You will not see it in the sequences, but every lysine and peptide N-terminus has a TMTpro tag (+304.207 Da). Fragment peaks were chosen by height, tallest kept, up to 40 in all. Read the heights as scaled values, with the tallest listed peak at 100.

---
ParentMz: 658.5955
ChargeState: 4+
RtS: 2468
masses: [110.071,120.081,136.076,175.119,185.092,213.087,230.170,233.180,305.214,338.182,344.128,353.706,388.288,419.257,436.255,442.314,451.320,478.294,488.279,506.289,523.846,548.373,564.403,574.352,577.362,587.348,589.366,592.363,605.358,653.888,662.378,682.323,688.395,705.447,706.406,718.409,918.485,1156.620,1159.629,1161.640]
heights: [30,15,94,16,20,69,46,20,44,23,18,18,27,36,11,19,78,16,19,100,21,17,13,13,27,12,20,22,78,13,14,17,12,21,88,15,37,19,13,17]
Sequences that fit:
  NSVTPDMM[Oxidation]EEMYKK 55%
  NSVTPDM[Oxidation]MEEMYKK 45%
The site of the modification is ambiguous.
Neutral mass: 2630.353 Da
Peak assignments for the first candidate:
136.08 immonium Y
185.09 int. PD-CO
213.09 int. PD
305.21 cleaved tag
344.13 int. PDM
419.26 b1
442.31 y2++
451.32 y1
478.29 a2
488.28 b2-H2O
506.29 b2
523.85 y3++
577.36 a3
587.35 b3-H2O
589.37 y4++
605.36 b3
653.89 y5++
688.40 b4-H2O
706.41 b4
718.41 y6++
918.49 b6

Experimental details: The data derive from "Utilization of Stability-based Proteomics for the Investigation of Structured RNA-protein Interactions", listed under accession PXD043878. The sample comes from Homo sapiens. The sample: strain: LNCaP; material: nuclear lysate. Proteolytic enzyme: trypsin. Precursors were fragmented using HCD; instrument: Orbitrap Exploris 480.